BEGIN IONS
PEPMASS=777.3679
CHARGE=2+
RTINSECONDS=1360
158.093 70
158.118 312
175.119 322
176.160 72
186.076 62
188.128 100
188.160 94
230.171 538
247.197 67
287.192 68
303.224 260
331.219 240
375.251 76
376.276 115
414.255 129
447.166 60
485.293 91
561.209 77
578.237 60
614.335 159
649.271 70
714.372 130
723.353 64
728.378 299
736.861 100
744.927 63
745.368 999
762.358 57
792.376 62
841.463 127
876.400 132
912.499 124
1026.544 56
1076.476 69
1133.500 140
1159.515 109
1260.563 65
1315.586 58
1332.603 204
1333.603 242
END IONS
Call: [TMT6plex]-TM[Oxidation]AENLANC[Carbamidomethyl]ER
Match confidence: 99%
PTMs: a TMT 6/10/11-plex tag on the N-terminus, oxidation on M2 and carbamidomethylation on C9; Monoisotopic mass: 1552.7177 Da; Precursor mass error: +2.3 ppm; Matched intensity: 67%; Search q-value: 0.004; Species: Mus musculus; Precursor neutral mass: 1552.721 Da; Cleavage: one end was not made by the enzyme
Matched peaks: y1-NH3 at 158.093; y1 at 175.119; intact tag at 230.171; a1 at 303.224; b1 at 331.219; b2-CH4SO at 414.255; y3-NH3 at 447.166; b3-CH4SO at 485.293; y4-NH3 at 561.209; y4 at 578.237; b4-CH4SO at 614.335; y5 at 649.271; b5-CH4SO at 728.378; precursor-CH4SO^2+ at 745.368; y6 at 762.358; b5 at 792.376; b6-CH4SO at 841.463; y7 at 876.400; b7-CH4SO at 912.499; b8-CH4SO at 1026.544; y9 at 1076.476; y10-CH4SO at 1159.515

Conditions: The sample originates from Mus musculus. Conditions of this sample: strain: C57BL/6 background; material: tibialis anterior muscle; health: mixed: healthy and Duchenne muscular dystrophy models; time: 16 weeks of age; multiplexed genotypes: wild type, mdx, mdx52 (3 mice each); fraction: IEF fraction 52. The enzyme used for digestion was trypsin. The fragmentation method was HCD, and the measurements were made on Q Exactive.